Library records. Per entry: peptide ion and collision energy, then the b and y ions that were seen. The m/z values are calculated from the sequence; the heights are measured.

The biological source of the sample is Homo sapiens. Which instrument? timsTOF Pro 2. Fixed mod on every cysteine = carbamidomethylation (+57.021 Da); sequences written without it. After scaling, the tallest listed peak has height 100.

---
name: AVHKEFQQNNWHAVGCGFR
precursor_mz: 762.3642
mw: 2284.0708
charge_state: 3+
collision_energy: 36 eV
mz: [308.172, 436.267, 452.216, 539.240, 545.256, 565.309, 596.261, 598.794, 602.277, 691.834, 695.329, 760.363, 766.366, 787.357, 795.882, 840.436, 845.416, 860.892, 903.425, 925.413, 968.495, 982.453, 989.460, 1057.990, 1196.581, 1203.548, 1382.660]
rel: [56, 48, 54, 41, 65, 50, 54, 34, 60, 43, 53, 40, 54, 27, 58, 38, 46, 39, 100, 78, 35, 52, 59, 43, 33, 6, 34]
ion: ["b3", "b4", "y8++", "y4", "y9++", "b5", "y5", "b10++", "y10++", "b11++", "y6", "b12++", "y7", "y13++", "b13++", "b7", "b14++", "y14++", "y8", "y15++", "b8", "b17++", "y16++", "y17++", "b10", "y10", "b11"]

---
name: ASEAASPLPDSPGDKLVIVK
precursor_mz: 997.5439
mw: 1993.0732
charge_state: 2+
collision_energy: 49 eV
mz: [288.119, 359.156, 359.265, 517.225, 614.278, 699.513, 727.362, 939.442, 968.614, 1055.646, 1170.673, 1267.726, 1477.862, 1635.932]
rel: [87, 69, 70, 34, 100, 36, 71, 8, 59, 41, 47, 46, 33, 53]
ion: ["b3", "b4", "y3", "b6", "b7", "y6", "b8", "b10", "y9", "y10", "y11", "y12", "y14", "y16"]

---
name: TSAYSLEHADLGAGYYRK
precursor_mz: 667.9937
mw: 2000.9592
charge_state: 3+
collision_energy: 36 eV
mz: [260.124, 466.277, 538.238, 557.288, 625.817, 629.341, 686.362, 690.339, 746.881, 790.397, 814.421, 871.928, 907.447, 927.505, 950.963, 1042.532, 1075.469, 1113.569, 1188.553, 1245.575, 1250.628, 1379.670]
rel: [44, 32, 37, 91, 87, 44, 73, 42, 61, 72, 100, 63, 80, 23, 30, 15, 28, 59, 44, 58, 37, 6]
ion: ["b3", "y3", "b10++", "y10++", "y11++", "y4", "y5", "y12++", "y13++", "y14++", "y7", "y15++", "y16++", "y8", "y17++", "y9", "b10", "y10", "b11", "b12", "y11", "y12"]

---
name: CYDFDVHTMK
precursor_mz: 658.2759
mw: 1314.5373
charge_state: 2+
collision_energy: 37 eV
mz: [379.201, 439.128, 516.260, 615.328, 701.224, 730.355, 877.424, 992.451, 1038.399]
rel: [35, 100, 58, 54, 58, 37, 74, 86, 43]
ion: ["y3", "b3", "y4", "y5", "b5", "y6", "y7", "y8", "b8"]

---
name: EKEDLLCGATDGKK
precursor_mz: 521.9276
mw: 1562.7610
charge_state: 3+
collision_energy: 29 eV
mz: [258.145, 332.229, 387.187, 418.700, 447.256, 502.214, 548.304, 615.298, 619.341, 676.362, 728.383, 836.393, 945.435, 949.477, 1016.472]
rel: [98, 68, 66, 89, 66, 73, 13, 100, 68, 50, 72, 34, 80, 88, 46]
ion: ["b2", "y3", "b3", "y8++", "y4", "b4", "y5", "b5", "y6", "y7", "b6", "y8", "b8", "y9", "b9"]

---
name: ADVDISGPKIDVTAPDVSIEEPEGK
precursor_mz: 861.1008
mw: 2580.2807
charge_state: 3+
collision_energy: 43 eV
mz: [286.140, 333.177, 401.167, 430.230, 514.251, 556.285, 559.272, 600.293, 601.283, 605.819, 635.812, 656.343, 688.315, 740.388, 801.399, 883.452, 888.431, 890.952, 987.499, 996.536, 1034.526, 1102.526, 1111.563, 1148.581, 1199.579, 1210.631, 1270.616, 1311.679, 1382.716]
rel: [30, 25, 23, 47, 32, 24, 14, 100, 38, 24, 21, 46, 49, 25, 30, 17, 23, 28, 28, 21, 33, 15, 30, 12, 39, 17, 8, 23, 13]
ion: ["b3", "y3", "b4", "y4", "b5", "b11++", "y5", "y11++", "b6", "b12++", "y12++", "b13++", "y6", "b15++", "y7", "b9", "y8", "b18++", "y9", "b10", "y20++", "y10", "b11", "y22++", "y11", "b12", "y12", "b13", "b14"]

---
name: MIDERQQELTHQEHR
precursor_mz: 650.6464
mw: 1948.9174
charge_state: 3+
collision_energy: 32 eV
mz: [245.132, 312.178, 353.673, 441.220, 460.738, 525.260, 569.279, 572.277, 589.289, 622.801, 645.302, 706.338, 731.369, 773.361, 795.890, 807.386, 819.881, 853.404, 888.410, 901.420, 909.946, 920.470, 1030.462, 1049.512, 1143.546, 1177.571, 1244.594, 1305.629, 1638.754]
rel: [51, 47, 62, 98, 29, 75, 96, 69, 65, 89, 98, 52, 48, 42, 46, 46, 58, 100, 88, 51, 51, 70, 28, 28, 32, 6, 44, 6, 31]
ion: ["b2", "y2", "y5++", "y3", "y7++", "y8++", "y4", "b9++", "y9++", "b10++", "b5", "y5", "y11++", "b6", "y12++", "y6", "b13++", "y13++", "b14++", "b7", "y14++", "y7", "b8", "y8", "b9", "y9", "b10", "y10", "b13"]

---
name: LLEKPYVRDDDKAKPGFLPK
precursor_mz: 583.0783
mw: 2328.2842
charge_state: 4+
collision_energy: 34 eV
mz: [244.166, 329.700, 356.218, 357.250, 393.747, 550.827, 561.340, 608.340, 658.392, 672.843, 736.891, 743.904, 772.409, 857.524, 923.497, 987.028]
rel: [62, 88, 40, 42, 59, 52, 53, 49, 100, 62, 62, 34, 44, 41, 93, 54]
ion: ["y2", "y6++", "b3", "y3", "y7++", "y10++", "y5", "y11++", "y6", "b11++", "b12++", "y13++", "b13++", "y8", "y16++", "b17++"]

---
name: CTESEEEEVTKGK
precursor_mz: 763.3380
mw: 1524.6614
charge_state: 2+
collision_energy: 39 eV
mz: [391.128, 433.277, 532.345, 661.388, 736.245, 790.430, 919.473, 1048.516, 1135.548]
rel: [33, 73, 64, 88, 69, 100, 41, 69, 60]
ion: ["b3", "y4", "y5", "y6", "b6", "y7", "y8", "y9", "y10"]

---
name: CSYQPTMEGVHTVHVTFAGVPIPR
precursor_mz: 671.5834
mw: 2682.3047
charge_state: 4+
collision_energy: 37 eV
mz: [272.172, 411.133, 482.309, 528.814, 539.192, 581.377, 638.398, 709.436, 843.976, 856.504, 868.333, 914.411, 957.552, 1056.620, 1073.067, 1292.747]
rel: [63, 61, 100, 73, 50, 53, 37, 86, 58, 9, 12, 70, 31, 56, 98, 53]
ion: ["y2", "b3", "y4", "y10++", "b4", "y5", "y6", "y7", "y16++", "y8", "b7", "b16++", "y9", "y10", "y20++", "y12"]

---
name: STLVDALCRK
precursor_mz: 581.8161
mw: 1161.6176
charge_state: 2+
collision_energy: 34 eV
mz: [302.171, 463.245, 576.329, 647.366, 762.393, 861.461, 974.545, 1075.593]
rel: [70, 52, 56, 79, 100, 98, 62, 50]
ion: ["b3", "y3", "y4", "y5", "y6", "y7", "y8", "y9"]

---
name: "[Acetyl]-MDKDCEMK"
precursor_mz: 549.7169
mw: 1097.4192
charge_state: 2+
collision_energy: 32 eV
mz: [278.153, 532.207, 567.227, 682.253, 692.238, 810.348, 821.280, 925.375]
rel: [100, 58, 70, 31, 54, 14, 72, 51]
ion: ["y2", "b4", "y4", "y5", "b5", "y6", "b6", "y7"]